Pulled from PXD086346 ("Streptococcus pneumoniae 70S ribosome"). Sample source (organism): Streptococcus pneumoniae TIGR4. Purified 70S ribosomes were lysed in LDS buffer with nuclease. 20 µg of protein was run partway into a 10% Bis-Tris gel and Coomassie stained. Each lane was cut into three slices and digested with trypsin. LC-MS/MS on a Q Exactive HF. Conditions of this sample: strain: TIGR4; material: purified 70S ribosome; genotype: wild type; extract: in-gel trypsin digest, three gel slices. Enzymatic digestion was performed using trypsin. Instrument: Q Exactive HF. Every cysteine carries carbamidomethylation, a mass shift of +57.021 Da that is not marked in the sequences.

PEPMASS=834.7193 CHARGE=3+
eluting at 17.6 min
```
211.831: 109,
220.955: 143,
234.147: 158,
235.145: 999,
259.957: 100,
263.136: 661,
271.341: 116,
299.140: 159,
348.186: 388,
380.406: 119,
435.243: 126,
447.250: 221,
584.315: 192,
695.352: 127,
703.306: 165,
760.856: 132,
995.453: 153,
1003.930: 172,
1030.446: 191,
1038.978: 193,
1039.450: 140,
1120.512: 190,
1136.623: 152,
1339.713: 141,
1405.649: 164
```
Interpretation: VYYANNQEDHDRNVAEHVNSK
Certainty: 0.90
Modified residues: none | Calculated monoisotopic mass: 2501.1320 Da | Error: +1.6 ppm | Matched intensity: 64% | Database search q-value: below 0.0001 | Protein: Endolytic murein transglycosylase (mltG, Q8CYJ8) | Location: 529-549 | Protein's organism: Streptococcus pneumoniae | Order not fixed by the main ion series: V1-Y2, A4-E8, D9-E16, S20-K21
Interpreted peaks:
| m/z | ion |
|---|---|
| 234.147 | y2+ |
| 348.186 | y3+ |
| 447.250 | y4+ |
| 584.315 | y5+ |
| 760.856 | y13++ |
| 1038.978 | y18++ |
| 1120.512 | y19++ |
| 263.136 | b2+ |
| 695.352 | y6-H2O+ |
| 1030.446 | y18-NH3++ |
| 235.145 | a2+ |